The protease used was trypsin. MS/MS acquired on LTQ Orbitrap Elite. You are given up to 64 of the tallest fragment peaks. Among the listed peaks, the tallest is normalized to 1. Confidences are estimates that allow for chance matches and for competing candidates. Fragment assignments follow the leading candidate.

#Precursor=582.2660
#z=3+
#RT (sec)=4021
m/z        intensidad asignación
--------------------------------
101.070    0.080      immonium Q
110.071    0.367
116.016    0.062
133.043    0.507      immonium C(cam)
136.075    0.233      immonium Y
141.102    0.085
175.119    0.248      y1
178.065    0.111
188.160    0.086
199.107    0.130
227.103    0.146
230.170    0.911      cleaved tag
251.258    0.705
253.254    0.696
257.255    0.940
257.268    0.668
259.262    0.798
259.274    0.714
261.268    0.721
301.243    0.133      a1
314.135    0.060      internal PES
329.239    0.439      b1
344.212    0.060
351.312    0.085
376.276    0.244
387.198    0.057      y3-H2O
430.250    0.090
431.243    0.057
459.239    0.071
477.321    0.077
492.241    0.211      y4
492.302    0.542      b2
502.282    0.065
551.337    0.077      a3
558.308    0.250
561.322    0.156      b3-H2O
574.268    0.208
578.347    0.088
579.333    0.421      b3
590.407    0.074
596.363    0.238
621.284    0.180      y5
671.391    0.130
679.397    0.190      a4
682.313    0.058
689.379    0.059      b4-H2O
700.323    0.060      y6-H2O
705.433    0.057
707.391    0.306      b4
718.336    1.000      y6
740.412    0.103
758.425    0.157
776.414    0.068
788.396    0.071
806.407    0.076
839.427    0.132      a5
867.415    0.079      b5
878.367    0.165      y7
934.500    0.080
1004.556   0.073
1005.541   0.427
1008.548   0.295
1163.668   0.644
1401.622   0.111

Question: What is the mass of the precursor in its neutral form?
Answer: 1743.776 Da, calculated as (m/z − 1.00728) × 3.

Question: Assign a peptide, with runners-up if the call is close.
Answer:
- [TMT6plex]-VYSQC[Carbamidomethyl]C[Carbamidomethyl]PESTER, very high

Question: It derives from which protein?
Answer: Heterogeneous nuclear ribonucleoprotein K (MGAL_10B008791, A0A8B6C7U1), residues 195 to 206.

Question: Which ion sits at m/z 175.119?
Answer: The peak at m/z 175.119 is y1: the last residue (R), charge 1+.